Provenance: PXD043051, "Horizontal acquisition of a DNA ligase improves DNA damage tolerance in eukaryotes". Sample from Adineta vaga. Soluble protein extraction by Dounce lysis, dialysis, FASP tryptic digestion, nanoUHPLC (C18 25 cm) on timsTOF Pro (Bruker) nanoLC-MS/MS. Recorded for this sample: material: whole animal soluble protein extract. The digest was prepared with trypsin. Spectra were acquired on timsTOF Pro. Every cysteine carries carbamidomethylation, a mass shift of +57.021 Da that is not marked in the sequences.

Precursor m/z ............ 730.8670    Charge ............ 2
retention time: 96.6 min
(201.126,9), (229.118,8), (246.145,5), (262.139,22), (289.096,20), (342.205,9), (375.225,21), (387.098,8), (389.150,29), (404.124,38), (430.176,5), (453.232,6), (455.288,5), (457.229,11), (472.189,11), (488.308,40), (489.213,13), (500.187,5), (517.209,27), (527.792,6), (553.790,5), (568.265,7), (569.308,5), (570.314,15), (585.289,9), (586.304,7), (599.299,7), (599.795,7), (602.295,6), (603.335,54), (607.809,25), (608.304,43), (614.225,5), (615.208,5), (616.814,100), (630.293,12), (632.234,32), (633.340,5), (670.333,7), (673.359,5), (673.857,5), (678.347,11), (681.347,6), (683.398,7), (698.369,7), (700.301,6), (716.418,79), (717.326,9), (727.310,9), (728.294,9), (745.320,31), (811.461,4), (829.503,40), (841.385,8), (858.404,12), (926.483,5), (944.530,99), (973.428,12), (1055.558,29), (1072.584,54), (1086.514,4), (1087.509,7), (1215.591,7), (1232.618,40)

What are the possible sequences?
DICQDILDLLDK [confident]

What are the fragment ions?
y_10++ at 616.81, y_8 at 944.53, y_6 at 716.42, y_5 at 603.34, y_9 at 1072.58, y_10-NH3++ at 608.30, y_4 at 488.31, y_10 at 1232.62, y_7 at 829.50, int. CQD at 404.12, b_5 at 632.23, b_6 at 745.32, y_9-NH3 at 1055.56, b_3 at 389.15, b_4 at 517.21, y_10-H2O++ at 607.81, y_2 at 262.14, y_3 at 375.23, int. CQ at 289.10, a_4 at 489.21, b_8 at 973.43, b_7 at 858.40, int. DILD at 457.23, a_2 at 201.13, a_6 at 717.33, b_6-H2O at 727.31, b_6-NH3 at 728.29, int. DIL at 342.21, b_2 at 229.12, y_5-NH3 at 586.30, y_10-NH3 at 1215.59, y_9-H2O++ at 527.79, int. ILDL at 455.29, b_4-NH3 at 500.19, b_5-NH3 at 615.21, y_11++ M+1 at 673.86, b_5-H2O at 614.23, y_11++ at 673.36, b_9 at 1086.51

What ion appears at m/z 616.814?
m/z 616.814 is y_10++: the last 10 residues (CQDILDLLDK), charge 2+.

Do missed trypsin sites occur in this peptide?
Count: 0.